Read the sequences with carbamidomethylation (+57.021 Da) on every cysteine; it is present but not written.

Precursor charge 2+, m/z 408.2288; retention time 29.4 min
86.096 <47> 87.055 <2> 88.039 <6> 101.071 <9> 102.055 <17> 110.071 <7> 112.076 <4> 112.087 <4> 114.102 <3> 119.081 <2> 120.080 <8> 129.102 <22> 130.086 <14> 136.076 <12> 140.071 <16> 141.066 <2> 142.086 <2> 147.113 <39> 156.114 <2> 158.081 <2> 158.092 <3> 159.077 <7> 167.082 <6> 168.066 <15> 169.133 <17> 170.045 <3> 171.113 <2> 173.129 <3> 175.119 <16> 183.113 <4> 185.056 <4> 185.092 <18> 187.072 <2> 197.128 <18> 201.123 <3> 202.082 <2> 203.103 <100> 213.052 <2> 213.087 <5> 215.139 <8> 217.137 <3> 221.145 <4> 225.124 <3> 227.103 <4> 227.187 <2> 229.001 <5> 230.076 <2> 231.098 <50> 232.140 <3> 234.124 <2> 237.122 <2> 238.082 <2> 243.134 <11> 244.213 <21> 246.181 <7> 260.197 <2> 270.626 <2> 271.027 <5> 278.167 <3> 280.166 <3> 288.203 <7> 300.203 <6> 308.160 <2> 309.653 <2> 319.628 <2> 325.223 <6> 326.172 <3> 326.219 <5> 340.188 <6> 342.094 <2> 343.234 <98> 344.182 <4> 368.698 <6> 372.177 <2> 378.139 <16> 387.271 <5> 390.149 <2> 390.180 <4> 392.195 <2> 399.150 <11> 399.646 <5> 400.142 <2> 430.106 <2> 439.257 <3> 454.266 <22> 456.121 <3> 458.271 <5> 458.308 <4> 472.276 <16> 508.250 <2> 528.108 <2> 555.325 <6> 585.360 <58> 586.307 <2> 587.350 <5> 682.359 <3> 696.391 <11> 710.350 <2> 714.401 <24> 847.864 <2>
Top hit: TEIEPVK [99%]
Modifications: none
Formula: C36H62N8O13
Calculated monoisotopic mass: 814.4436 Da
Mass error: -0.7 ppm
Backbone bonds with an ion: 6 of 6
From protein: Ubiquitin-activating enzyme, putative (EHI_020270, C4M7T9)
Protein positions: 608-614
Organism: Entamoeba histolytica
Precursor neutral mass: 814.443 Da
Order not fixed by the main ion series: none
Annotation: 147.11 = y1 +K, 246.18 = y2 +V, 343.23 = y3 +P, 472.28 = y4 +E, 585.36 = y5 +I, 714.40 = y6 +E, 231.10 = b2 +TE, 344.18 = b3 +I, 129.10 = y1-H2O, 130.09 = y1-NH3, 325.22 = y3-H2O, 454.27 = y4-H2O, 696.39 = y6-H2O, 213.09 = b2-H2O, 326.17 = b3-H2O, 203.10 = a2, 169.13 = internal PV-CO, 197.13 = internal PV, 215.14 = internal EI-CO, 225.12 = internal EI-H2O, 227.10 = internal EP, 243.13 = internal EI, 340.19 = internal IEP, 372.18 = internal EIE, 439.26 = internal IEPV, 86.10 = immonium L/I, 102.06 = immonium E

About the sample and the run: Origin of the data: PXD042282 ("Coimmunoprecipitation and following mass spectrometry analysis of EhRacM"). Species of origin: Entamoeba histolytica HM-1:IMSS. Sample details: strain: HM-1:IMSS; material: trophozoites; genotype: HA-EhRacM overexpression; treatment: DSP crosslinking; medium: BIS medium; extract: anti-HA co-immunoprecipitation eluate. Digestion protease: trypsin. The instrument was Orbitrap Fusion Lumos.